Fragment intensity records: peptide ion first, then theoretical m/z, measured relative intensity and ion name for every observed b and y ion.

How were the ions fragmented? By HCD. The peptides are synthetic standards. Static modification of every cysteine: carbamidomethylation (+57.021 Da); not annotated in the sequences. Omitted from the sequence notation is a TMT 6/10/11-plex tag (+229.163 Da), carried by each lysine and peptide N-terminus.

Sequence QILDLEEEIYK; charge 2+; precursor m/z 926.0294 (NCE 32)
mz:358.229 y:81 assignment:b1
mz:376.276 y:48 assignment:y1
mz:471.313 y:57 assignment:b2
mz:539.339 y:56 assignment:y2
mz:584.397 y:35 assignment:b3
mz:652.423 y:29 assignment:y3
mz:699.424 y:100 assignment:b4
mz:781.466 y:22 assignment:y4
mz:812.508 y:24 assignment:b5
mz:910.508 y:27 assignment:y5
mz:941.551 y:28 assignment:b6
mz:1039.551 y:24 assignment:y6
mz:1070.593 y:20 assignment:b7
mz:1152.635 y:54 assignment:y7
mz:1199.636 y:39 assignment:b8
mz:1267.662 y:30 assignment:y8
mz:1312.720 y:23 assignment:b9
mz:1380.746 y:32 assignment:y9
mz:1475.783 y:11 assignment:b10
mz:1493.830 y:25 assignment:y10

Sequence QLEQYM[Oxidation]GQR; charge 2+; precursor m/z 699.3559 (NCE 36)
mz:175.119 y:39 assignment:y1
mz:303.178 y:4 assignment:y2
mz:358.229 y:68 assignment:b1
mz:360.199 y:18 assignment:y3
mz:471.313 y:36 assignment:b2
mz:507.234 y:2 assignment:y4
mz:600.355 y:70 assignment:b3
mz:670.298 y:4 assignment:y5
mz:728.414 y:100 assignment:b4
mz:798.356 y:8 assignment:y6
mz:891.477 y:58 assignment:b5
mz:927.399 y:7 assignment:y7
mz:1038.513 y:8 assignment:b6
mz:1040.483 y:12 assignment:y8
mz:1095.534 y:4 assignment:b7
mz:1223.593 y:5 assignment:b8

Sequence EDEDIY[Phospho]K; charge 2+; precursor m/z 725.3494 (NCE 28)
mz:359.213 y:34 assignment:b1
mz:376.276 y:23 assignment:y1
mz:474.240 y:86 assignment:b2
mz:603.282 y:33 assignment:b3
mz:619.305 y:21 assignment:y2
mz:718.309 y:100 assignment:b4
mz:732.389 y:94 assignment:y3
mz:831.393 y:13 assignment:b5
mz:847.416 y:24 assignment:y4
mz:976.459 y:24 assignment:y5
mz:1074.423 y:8 assignment:b6
mz:1091.486 y:14 assignment:y6